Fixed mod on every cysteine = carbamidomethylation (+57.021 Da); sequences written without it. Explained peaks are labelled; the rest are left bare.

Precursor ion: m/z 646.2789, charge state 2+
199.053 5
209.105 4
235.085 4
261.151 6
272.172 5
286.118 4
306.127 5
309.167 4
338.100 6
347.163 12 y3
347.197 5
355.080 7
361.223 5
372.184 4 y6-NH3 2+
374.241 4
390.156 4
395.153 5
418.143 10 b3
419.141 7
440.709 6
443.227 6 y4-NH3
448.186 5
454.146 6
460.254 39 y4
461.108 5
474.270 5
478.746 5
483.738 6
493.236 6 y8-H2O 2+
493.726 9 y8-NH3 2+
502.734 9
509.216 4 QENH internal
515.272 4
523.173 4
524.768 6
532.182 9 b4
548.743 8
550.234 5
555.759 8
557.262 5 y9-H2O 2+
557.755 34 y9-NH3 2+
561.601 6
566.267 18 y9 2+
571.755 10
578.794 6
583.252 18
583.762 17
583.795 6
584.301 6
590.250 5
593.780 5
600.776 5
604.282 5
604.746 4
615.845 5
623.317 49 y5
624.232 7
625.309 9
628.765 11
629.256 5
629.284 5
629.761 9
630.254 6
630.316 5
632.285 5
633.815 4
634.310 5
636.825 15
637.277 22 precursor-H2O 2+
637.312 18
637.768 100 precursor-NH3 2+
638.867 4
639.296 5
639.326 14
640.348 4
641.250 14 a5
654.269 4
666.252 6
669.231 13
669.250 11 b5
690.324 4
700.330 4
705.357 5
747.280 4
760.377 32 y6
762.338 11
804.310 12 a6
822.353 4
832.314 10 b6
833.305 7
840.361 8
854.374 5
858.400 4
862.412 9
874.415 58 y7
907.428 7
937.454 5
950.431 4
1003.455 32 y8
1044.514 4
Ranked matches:
1. CQENHYLGDR: 0.99
Modifications: only the fixed ones
Molecular formula: C52H78N18O19S
Error: +1.6 ppm
Share of listed intensity explained: 50%
Bond coverage: 7 of 9
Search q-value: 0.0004
Order not shown by the fragments: G8-R10

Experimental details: The analysed material came from Adineta vaga. Conditions of this sample: material: whole animal soluble protein extract. The proteins underwent trypsin digestion. The experiment used timsTOF Pro as its mass spectrometer.